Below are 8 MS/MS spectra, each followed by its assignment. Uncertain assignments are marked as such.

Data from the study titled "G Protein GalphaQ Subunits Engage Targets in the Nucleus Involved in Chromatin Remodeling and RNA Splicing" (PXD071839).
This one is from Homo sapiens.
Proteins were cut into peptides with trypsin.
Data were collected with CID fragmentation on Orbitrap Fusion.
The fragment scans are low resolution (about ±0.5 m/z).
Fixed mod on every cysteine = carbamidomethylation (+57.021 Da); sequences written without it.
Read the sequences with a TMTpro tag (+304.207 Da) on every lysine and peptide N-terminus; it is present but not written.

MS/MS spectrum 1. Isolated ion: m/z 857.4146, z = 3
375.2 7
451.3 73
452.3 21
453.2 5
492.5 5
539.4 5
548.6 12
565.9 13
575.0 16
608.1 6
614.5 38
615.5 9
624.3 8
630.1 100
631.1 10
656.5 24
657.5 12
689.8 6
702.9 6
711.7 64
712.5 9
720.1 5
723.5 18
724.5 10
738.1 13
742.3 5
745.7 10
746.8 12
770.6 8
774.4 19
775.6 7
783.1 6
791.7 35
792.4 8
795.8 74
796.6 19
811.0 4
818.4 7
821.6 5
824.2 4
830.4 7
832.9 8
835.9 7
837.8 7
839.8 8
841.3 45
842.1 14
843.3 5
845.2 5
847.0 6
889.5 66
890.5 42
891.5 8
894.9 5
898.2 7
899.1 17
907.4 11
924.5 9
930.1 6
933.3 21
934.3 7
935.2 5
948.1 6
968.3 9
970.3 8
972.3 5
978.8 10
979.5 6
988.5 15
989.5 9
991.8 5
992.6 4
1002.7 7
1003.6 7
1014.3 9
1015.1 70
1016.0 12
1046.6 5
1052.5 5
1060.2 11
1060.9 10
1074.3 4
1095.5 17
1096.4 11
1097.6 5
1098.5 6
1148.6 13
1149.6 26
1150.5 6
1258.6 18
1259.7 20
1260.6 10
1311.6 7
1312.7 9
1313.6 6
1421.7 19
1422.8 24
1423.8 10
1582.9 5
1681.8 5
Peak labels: 451.3 -> y1; 614.5 -> y2; 774.4 -> y3; 889.5 -> y4; 988.5 -> y5; 1148.6 -> y6; 575.0 -> y6^2; 1311.6 -> y7; 656.5 -> y7^2; 738.1 -> y8^2; 624.3 -> b3; 723.5 -> b4; 1095.5 -> b7; 548.6 -> b7^2; 1258.6 -> b8; 630.1 -> b8^2; 1421.7 -> b9; 711.7 -> b9^2; 791.7 -> b10^2; 841.3 -> b11^2; 978.8 -> b13^2; 1060.2 -> b14^2; 539.4 -> b7-18^2; 615.5 -> y2 isotope; 724.5 -> b4 isotope; 775.6 -> y3 isotope; 890.5 -> y4 isotope; 989.5 -> y5 isotope; 1096.4 -> b7 isotope
Potential peptides:
1. FTAVEDQYYCVDCYK isolated at M+1: about even
2. FTAVEDQ[Deamidated]YYCVDCYK: less likely
Deamidation and a 13C precursor both add about 1 Da.
Measured neutral mass: 2569.222 Da (M+1 peak)

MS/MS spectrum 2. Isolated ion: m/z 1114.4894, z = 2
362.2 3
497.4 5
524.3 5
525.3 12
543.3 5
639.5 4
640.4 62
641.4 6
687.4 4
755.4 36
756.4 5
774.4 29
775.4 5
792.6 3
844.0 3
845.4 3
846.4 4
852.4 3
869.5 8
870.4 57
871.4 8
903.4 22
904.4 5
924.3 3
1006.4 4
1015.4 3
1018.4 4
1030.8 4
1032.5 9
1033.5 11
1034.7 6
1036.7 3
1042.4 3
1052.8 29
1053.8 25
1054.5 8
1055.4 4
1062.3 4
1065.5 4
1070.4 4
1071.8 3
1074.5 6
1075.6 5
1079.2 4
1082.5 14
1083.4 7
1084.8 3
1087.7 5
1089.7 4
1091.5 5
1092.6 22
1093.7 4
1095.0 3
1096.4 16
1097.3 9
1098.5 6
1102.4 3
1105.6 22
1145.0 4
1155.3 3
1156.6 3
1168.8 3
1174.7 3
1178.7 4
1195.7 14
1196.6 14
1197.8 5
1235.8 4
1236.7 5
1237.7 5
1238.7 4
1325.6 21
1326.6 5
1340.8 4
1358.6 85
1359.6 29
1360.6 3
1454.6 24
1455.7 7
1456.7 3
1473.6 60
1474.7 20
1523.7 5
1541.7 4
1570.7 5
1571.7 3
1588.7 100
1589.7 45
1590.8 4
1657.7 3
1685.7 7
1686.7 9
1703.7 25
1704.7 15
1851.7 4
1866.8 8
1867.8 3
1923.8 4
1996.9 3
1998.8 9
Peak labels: 524.3 -> y4; 687.4 -> y5; 774.4 -> y6; 903.4 -> y7; 1032.5 -> y8; 1195.7 -> y9; 1358.6 -> y10; 1473.6 -> y11; 1588.7 -> y12; 1703.7 -> y13; 1866.8 -> y14; 362.2 -> b1; 525.3 -> b2; 640.4 -> b3; 755.4 -> b4; 870.4 -> b5; 1033.5 -> b6; 1196.6 -> b7; 1325.6 -> b8; 1454.6 -> b9; 1541.7 -> b10; 1851.7 -> b12; 1570.7 -> y12-18; 1685.7 -> y13-18; 1523.7 -> b10-18; 497.4 -> a2; 1686.7 -> b11-18 or y13-17; 1105.6 -> precursor-18^2; 641.4 -> b3 isotope; 775.4 -> y6 isotope; 871.4 -> b5 isotope; 904.4 -> y7 isotope; 1034.7 -> b6 isotope; 1326.6 -> b8 isotope; 1359.6 -> y10 isotope; 1474.7 -> y11 isotope; 1589.7 -> y12 isotope; 1867.8 -> y14 isotope
Potential peptides:
1. GYN[Deamidated]DDYYEESYFTTR: almost certain
Mods: deamidation on N3
Chemical formula: C94[13C]7H135N19[15N]2O36
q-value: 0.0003
Measured neutral mass: 2226.964 Da

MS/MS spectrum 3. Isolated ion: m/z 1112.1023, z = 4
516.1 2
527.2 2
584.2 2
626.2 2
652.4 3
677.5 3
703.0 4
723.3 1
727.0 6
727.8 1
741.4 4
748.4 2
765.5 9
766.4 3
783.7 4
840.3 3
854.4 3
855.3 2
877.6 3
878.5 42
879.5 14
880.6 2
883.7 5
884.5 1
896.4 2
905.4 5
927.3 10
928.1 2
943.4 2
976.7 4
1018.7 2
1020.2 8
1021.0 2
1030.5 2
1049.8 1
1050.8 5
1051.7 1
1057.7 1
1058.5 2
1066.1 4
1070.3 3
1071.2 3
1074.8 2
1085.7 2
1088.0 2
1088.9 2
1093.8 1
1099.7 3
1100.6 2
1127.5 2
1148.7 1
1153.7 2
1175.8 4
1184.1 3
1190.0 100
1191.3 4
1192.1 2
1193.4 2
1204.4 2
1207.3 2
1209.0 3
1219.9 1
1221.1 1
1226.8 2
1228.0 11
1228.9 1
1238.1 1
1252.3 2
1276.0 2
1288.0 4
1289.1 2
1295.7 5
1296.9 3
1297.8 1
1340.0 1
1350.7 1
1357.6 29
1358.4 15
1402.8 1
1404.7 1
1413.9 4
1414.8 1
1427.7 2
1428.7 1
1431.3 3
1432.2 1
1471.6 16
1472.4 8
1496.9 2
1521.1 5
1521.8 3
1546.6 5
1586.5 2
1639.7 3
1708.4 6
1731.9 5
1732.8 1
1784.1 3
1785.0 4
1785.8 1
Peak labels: 1030.5 -> y7; 677.5 -> y9^2; 727.0 -> y10^2; 927.3 -> y14^2; 976.7 -> y15^2; 1020.2 -> y16^2; 1252.3 -> y20^2; 1357.6 -> y22^2; 1413.9 -> y23^2; 1471.6 -> y24^2; 1521.1 -> y25^2; 1784.1 -> y30^2; 1190.0 -> y30^3; 652.4 -> b3; 765.5 -> b4; 878.5 -> b5; 1731.9 -> b13; 1546.6 -> b26^2; 1431.3 -> b24-18^2; 766.4 -> b4 isotope; 879.5 -> b5 isotope; 1732.8 -> b13 isotope
Potential peptides:
1. AEFILPN[Deamidated]GQEVDLPISYLTSVSSLIVWHPANPAEK isolated at M+1: highly likely
Mods: deamidation on N7
Chemical formula: C193[13C]14H321N43[15N]4O60
Measured neutral mass: 4444.380 Da (M+1 peak)

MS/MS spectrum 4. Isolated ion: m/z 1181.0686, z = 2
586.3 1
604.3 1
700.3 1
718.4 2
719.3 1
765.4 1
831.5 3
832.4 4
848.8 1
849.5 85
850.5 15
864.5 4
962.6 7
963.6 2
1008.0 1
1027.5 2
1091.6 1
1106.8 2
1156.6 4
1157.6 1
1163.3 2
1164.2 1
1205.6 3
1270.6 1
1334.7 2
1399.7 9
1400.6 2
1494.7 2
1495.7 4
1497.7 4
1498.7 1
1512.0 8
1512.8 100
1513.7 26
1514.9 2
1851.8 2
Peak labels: 849.5 -> y8; 962.6 -> y9; 1205.6 -> y11; 1334.7 -> y12; 1497.7 -> y13; 765.4 -> b5; 864.5 -> b6; 1027.5 -> b7; 1156.6 -> b8; 1270.6 -> b9; 1399.7 -> b10; 1512.8 -> b11; 831.5 -> y8-18; 832.4 -> y8-17; 1494.7 -> b11-18; 1495.7 -> b11-17; 850.5 -> y8 isotope; 963.6 -> y9 isotope; 1157.6 -> b8 isotope; 1400.6 -> b10 isotope; 1498.7 -> y13 isotope; 1513.7 -> b11 isotope
Potential peptides:
1. SGNSDVYENEIPGGQYTNL: highly likely
Mods: only the fixed ones
Chemical formula: C95[13C]7H154N24[15N]2O38
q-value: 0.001
Measured neutral mass: 2360.123 Da

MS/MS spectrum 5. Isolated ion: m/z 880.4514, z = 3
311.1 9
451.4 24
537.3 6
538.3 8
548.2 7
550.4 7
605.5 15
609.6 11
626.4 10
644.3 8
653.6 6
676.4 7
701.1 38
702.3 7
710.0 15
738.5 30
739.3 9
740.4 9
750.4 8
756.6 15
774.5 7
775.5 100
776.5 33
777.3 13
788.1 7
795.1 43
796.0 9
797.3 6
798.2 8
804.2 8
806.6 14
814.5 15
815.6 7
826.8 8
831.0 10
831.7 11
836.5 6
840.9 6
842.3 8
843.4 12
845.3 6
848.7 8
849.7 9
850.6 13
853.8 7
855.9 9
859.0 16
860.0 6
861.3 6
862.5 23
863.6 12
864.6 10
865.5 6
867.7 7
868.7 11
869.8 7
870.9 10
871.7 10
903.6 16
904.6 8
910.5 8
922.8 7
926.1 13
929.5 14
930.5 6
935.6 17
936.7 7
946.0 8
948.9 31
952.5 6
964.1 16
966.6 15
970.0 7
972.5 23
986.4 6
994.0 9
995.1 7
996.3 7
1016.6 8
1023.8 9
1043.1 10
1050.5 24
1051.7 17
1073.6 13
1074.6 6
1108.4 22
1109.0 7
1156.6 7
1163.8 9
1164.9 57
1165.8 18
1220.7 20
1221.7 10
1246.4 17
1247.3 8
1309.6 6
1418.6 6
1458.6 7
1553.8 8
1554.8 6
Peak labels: 311.1 -> y2; 537.3 -> y4; 935.6 -> y8; 1050.5 -> y9; 1163.8 -> y10; 1220.7 -> y11; 548.2 -> b2; 775.5 -> b4; 929.5 -> b6; 1418.6 -> b10; 710.0 -> b10^2; 738.5 -> b11^2; 795.1 -> b12^2; 1108.4 -> b18^2; 1164.9 -> b19^2; 1246.4 -> b20^2; 644.3 -> b3-18; 701.1 -> b10-18^2; 843.4 -> b13-18^2; 776.5 -> b4 isotope; 930.5 -> b6 isotope; 936.7 -> y8 isotope; 1221.7 -> y11 isotope
Potential peptides:
1. DQNIPGCESLGLDPTSLLLYE isolated at M+1: highly likely
Mods: only the fixed ones
Chemical formula: C109[13C]7H185N25[15N]2O40S
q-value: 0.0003
Measured neutral mass: 2638.332 Da (M+1 peak)

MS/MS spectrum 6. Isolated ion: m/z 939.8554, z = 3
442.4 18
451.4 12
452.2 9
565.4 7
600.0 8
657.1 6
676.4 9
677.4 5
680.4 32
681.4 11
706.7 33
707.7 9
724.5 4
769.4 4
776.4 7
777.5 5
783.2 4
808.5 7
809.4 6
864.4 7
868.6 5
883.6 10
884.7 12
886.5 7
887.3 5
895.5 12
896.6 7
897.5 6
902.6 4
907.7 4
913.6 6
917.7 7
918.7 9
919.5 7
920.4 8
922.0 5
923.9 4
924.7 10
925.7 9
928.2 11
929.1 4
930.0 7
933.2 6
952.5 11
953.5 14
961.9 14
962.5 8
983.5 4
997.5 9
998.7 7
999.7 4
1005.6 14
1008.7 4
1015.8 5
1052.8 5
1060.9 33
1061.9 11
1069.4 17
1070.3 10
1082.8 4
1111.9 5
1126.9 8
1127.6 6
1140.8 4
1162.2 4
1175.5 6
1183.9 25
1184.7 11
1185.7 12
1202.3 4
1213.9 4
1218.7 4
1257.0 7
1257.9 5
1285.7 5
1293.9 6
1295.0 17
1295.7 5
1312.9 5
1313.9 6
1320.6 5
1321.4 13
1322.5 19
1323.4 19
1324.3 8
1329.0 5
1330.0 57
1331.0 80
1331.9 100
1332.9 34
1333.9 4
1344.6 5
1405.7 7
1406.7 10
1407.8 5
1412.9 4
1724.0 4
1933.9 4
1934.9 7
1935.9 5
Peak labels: 451.4 -> y1; 883.6 -> y2; 442.4 -> y2^2; 1111.9 -> y4; 600.0 -> y5^2; 1313.9 -> y6; 1412.9 -> y7; 961.9 -> y13^2; 1005.6 -> y14^2; 1069.4 -> y15^2; 1126.9 -> y16^2; 565.4 -> b2; 680.4 -> b3; 808.5 -> b4; 895.5 -> b5; 952.5 -> b6; 1405.7 -> b11; 1934.9 -> b16; 924.7 -> y12-18^2; 953.5 -> y13-17^2 or y13-18^2; 1060.9 -> y15-18^2 or y15-17^2; 1183.9 -> y17^2 or b17^2; 681.4 -> b3 isotope; 896.6 -> b5 isotope; 1935.9 -> b16 isotope
Potential peptides:
1. FLDQSGPPSGDVN[Deamidated]SLDKK: less likely
2. FLDQ[Deamidated]SGPPSGDVNSLDKK: less likely
3. FLDQSGPPSGDVNSLDKK isolated at M+1: less likely
Measured neutral mass: 2816.544 Da

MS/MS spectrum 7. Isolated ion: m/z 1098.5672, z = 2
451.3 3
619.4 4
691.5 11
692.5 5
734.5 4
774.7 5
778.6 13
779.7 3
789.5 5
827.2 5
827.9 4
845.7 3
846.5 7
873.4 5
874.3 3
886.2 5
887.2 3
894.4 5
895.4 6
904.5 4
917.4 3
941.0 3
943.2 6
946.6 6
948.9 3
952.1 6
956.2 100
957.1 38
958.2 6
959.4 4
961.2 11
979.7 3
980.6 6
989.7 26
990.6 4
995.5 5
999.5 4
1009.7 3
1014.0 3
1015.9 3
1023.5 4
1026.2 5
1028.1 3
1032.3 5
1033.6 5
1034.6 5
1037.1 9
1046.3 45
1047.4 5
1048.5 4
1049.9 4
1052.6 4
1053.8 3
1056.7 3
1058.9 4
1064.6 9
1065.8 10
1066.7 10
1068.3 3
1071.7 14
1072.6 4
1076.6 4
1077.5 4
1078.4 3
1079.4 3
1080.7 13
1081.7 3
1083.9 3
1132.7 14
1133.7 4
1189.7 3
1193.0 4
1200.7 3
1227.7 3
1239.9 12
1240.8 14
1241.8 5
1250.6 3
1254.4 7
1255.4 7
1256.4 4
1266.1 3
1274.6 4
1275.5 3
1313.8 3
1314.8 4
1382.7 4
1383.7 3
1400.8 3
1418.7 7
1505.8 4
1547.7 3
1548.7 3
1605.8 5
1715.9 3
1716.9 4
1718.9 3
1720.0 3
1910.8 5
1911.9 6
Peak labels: 1064.6 -> y11; 1250.6 -> y13; 1418.7 -> y15; 1505.8 -> y16; 691.5 -> b4; 778.6 -> b5; 946.6 -> b7; 1033.6 -> b8; 1132.7 -> b9; 1189.7 -> b10; 989.7 -> y10-18; 1400.8 -> y15-18; 692.5 -> b4 isotope; 779.7 -> b5 isotope; 990.6 -> y10-18 isotope; 1133.7 -> b9 isotope
Potential peptides:
1. EGSLSPASVGSDTLSDLGIS: highly likely
Mods: only the fixed ones
Chemical formula: C86[13C]7H155N21[15N]2O37
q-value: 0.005
Measured neutral mass: 2195.120 Da

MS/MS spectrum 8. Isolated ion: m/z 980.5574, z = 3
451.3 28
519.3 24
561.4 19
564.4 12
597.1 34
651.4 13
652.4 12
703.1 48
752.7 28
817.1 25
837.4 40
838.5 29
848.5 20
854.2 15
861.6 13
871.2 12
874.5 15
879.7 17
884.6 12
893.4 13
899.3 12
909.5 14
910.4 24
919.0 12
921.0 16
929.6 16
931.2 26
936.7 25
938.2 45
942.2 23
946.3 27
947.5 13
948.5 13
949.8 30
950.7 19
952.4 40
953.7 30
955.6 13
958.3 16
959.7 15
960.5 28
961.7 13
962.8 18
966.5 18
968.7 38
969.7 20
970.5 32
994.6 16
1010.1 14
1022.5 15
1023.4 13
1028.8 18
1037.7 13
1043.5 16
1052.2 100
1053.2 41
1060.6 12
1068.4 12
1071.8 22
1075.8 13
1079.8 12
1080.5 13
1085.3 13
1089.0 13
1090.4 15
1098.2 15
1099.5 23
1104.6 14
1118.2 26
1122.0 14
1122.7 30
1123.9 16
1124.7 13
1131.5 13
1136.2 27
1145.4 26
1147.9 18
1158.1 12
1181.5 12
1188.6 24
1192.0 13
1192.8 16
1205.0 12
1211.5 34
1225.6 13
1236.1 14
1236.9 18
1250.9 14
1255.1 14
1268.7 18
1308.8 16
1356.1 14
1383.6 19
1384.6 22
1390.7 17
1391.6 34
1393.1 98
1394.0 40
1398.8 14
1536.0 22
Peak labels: no assignments
Potential peptides: none found
Measured neutral mass: 2938.650 Da